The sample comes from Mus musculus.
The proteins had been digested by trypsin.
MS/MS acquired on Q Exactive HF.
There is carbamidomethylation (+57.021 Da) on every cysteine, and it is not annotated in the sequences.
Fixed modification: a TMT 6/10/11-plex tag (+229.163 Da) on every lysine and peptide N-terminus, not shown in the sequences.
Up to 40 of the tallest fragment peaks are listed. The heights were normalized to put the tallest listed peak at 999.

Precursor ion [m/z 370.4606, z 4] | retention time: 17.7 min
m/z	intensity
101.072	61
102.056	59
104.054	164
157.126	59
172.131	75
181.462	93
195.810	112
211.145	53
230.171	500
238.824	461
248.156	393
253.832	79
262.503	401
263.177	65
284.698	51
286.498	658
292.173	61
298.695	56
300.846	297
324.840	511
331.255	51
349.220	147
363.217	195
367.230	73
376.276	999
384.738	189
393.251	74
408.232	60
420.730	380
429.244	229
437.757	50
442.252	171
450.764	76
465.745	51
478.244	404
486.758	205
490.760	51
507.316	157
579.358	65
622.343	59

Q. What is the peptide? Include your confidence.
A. RRAEDDMK
ID confidence: 0.95

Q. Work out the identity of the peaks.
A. {"y1": 376.276, "y2": 507.316, "y3": 622.343, "b2+++": 181.462, "b4+++": 248.156, "b5++": 429.244, "b5+++": 286.498, "b6++": 486.758, "b6+++": 324.840, "b2-NH3++": 263.177, "b3-NH3++": 298.695, "b4-NH3++": 363.217, "b5-NH3++": 420.730, "b6-NH3++": 478.244, "imm. E": 102.056, "imm. M": 104.054, "intact tag": 230.171}